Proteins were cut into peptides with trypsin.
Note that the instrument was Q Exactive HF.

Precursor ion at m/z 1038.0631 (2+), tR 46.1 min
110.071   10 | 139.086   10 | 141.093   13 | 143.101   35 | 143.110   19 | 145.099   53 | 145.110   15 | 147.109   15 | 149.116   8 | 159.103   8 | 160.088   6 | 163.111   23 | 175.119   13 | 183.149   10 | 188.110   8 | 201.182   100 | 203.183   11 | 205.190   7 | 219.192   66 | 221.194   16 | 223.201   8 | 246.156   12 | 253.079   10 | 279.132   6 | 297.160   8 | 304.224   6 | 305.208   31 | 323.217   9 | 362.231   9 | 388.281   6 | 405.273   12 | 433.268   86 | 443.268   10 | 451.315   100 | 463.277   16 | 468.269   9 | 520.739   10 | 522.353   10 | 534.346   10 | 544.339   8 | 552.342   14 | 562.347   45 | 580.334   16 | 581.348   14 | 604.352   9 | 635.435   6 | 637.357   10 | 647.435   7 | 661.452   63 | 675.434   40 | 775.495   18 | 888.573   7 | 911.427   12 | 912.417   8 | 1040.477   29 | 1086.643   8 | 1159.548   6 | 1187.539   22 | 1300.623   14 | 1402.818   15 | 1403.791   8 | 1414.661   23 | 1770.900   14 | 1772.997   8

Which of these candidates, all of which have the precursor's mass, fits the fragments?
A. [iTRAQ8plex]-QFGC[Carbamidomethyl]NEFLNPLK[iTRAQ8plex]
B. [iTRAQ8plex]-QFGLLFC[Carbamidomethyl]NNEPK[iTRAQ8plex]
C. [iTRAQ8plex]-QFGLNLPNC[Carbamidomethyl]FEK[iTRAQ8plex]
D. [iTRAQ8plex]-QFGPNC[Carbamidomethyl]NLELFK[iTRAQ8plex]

Answer: A
Number of matched b and y ions: 12 for A, 4 for B, 4 for C and 4 for D.

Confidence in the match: very strong, 99%
Fragment annotation: cleaved tag at 305.21; a1 at 405.27; b1 at 433.27; y1 at 451.32; a2 at 552.34; b2 at 580.33; b3 at 637.36; y3 at 661.45; y4 at 775.50; y5 at 888.57; b5 at 911.43; b6 at 1040.48; a7 at 1159.55; b7 at 1187.54; b8 at 1300.62; b9 at 1414.66